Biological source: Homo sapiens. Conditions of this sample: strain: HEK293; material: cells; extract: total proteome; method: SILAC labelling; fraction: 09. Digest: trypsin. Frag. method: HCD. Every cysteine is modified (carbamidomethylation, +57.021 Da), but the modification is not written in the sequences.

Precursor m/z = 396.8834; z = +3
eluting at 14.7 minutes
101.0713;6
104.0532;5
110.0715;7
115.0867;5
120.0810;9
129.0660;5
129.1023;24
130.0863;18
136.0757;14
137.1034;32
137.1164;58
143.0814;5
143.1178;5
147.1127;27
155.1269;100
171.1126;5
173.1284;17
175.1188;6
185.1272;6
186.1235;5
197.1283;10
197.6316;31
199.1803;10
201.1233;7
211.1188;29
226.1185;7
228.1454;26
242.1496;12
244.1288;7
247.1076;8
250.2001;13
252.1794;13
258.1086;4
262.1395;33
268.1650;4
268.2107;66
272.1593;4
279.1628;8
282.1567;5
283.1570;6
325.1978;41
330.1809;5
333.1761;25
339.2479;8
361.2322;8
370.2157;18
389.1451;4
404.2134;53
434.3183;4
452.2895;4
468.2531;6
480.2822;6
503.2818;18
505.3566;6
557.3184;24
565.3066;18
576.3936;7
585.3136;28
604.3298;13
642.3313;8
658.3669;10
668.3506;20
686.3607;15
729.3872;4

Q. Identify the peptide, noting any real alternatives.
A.
1) ARPPYTVAADK (high)

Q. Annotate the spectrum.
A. 404.2134 (y4) | 325.1978 (b3) | 262.1395 (y2) | 211.1188 (b2-NH3) | 585.3136 (b5) | 147.1127 (y1) | 228.1454 (b2) | 333.1761 (y3) | 557.3184 (a5) | 129.1023 (y1-H2O) | 668.3506 (b6-H2O) | 503.2818 (y5) | 130.0863 (y1-NH3) | 686.3607 (b6) | 136.0757 (imm(Y)) | 604.3298 (y6) | 242.1496 (internal VAA) | 658.3669 (a6) | 244.1288 (y2-H2O) | 258.1086 (internal AAD) | 272.1593 (internal TVA)

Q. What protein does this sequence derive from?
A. tRNA endonuclease ANKZF1 (ANKZF1, Q9H8Y5), residues 568 to 578.